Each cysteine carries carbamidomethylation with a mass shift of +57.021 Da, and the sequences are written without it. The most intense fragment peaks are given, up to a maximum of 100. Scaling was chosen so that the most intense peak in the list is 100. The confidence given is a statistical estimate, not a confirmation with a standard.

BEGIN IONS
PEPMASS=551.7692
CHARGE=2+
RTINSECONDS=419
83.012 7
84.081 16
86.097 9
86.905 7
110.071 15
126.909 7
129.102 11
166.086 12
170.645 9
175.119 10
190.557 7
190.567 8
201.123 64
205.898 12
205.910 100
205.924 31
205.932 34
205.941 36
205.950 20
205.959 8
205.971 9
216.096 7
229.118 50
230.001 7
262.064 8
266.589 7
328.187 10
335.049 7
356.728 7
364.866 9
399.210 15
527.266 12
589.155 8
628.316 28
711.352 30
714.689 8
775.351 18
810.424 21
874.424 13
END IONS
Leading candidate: DIVM(+15.99)TQSHR
Match confidence: very strong, 99%
Other possibilities: none close
Chemical formula: C44H75N15O16S | Theoretical neutral mass: 1101.5237 Da | Mass error: +0.1 ppm | Matched intensity: 42% | Backbone bonds with an ion: 6 of 8 | Termini: one end was not made by the enzyme
Explained peaks: 86.097 -> imm. L/I, 110.071 -> imm. H, 175.119 -> y1, 201.123 -> a2, 229.118 -> b2, 328.187 -> b3, 399.210 -> y3, 527.266 -> y4, 628.316 -> y5, 711.352 -> y6-CH4SO, 775.351 -> y6, 810.424 -> y7-CH4SO, 874.424 -> y7

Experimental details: Sample organism: Mus musculus. Sample details: genotype: wild type; treatment: IgG control pull-down. Cleavage enzyme: trypsin. Peptides were fragmented with HCD and the spectra were recorded on Q Exactive.